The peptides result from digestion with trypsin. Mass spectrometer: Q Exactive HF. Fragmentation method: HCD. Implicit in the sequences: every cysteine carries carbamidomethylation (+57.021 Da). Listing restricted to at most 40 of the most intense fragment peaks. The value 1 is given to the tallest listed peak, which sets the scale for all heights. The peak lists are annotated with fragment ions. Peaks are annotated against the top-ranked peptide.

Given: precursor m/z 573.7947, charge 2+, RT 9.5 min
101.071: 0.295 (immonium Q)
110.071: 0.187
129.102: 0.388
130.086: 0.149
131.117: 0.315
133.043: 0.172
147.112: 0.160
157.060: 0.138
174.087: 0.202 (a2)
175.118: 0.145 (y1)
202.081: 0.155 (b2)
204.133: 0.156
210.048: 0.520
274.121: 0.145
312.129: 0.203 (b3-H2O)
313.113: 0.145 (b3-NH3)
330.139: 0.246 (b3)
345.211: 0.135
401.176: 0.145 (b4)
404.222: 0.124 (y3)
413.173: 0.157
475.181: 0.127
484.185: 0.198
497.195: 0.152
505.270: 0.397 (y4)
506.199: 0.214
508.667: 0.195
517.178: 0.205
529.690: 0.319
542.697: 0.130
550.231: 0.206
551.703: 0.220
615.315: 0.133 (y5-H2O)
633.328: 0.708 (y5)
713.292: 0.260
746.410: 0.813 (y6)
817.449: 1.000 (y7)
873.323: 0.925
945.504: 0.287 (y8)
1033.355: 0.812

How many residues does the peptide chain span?
A total of 10 residues.

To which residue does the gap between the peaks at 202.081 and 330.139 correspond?
The spacing comes out at 128.058. That corresponds to glutamine (Q), residue mass 128.059.

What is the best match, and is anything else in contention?
NSQALQTTQR 99%